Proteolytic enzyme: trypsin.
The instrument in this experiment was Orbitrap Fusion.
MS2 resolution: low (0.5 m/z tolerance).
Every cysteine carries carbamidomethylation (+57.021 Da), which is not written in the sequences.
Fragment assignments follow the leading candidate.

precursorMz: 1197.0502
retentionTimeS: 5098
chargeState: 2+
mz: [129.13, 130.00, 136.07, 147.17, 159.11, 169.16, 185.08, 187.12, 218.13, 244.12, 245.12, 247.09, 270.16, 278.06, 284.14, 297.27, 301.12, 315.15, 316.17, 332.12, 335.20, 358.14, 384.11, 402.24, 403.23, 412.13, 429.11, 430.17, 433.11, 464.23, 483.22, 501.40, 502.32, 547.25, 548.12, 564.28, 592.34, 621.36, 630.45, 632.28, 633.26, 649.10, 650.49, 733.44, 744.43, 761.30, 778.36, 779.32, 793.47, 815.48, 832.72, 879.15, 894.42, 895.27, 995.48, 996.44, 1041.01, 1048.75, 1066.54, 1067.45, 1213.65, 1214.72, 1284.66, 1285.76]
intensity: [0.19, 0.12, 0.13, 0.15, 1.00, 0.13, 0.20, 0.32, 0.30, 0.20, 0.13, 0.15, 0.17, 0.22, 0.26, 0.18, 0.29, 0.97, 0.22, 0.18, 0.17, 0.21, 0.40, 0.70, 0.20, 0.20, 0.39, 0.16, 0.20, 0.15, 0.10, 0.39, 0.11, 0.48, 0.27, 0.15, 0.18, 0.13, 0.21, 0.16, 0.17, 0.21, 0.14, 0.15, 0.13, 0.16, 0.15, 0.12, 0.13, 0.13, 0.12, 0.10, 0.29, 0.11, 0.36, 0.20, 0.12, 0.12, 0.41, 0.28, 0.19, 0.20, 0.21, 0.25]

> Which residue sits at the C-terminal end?
Residue: lysine (K).

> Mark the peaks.
W immonium at 159.11, y3 or b3 at 315.15, y4 at 402.24, y10 at 1066.54, b4 at 429.11, y5 at 501.40, y9 at 995.48, y2 at 218.13, y8 at 894.42, y10 13C at 1067.45, y12 at 1284.66, y6 at 630.45, y9 13C at 996.44, y4 13C at 403.23, b4-NH3 at 412.13, b2 or y1-H2O at 129.13, y11 at 1213.65, y3-H2O or b3-H2O at 297.27, b5 at 592.34, b7-NH3 at 761.30, b4 13C at 430.17, b6-NH3 at 632.28, y1 at 147.17, b7 at 778.36, a5 at 564.28, Y immonium at 136.07, a6 at 621.36, y7 at 793.47, y5 13C at 502.32, y8 13C at 895.27

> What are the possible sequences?
AGWNYGETTEAFATTYEVSPAK, probability 99%

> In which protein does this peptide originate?
Pyruvate synthase (MSMEG_4646, A0R171), residues 214 to 235.

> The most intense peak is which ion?
It is W immonium at m/z 159.11: the immonium ion of tryptophan.

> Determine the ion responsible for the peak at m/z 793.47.
The peak at m/z 793.47 is y7: the last 7 residues (YEVSPAK), charge 1+.

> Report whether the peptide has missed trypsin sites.
No missed cleavages.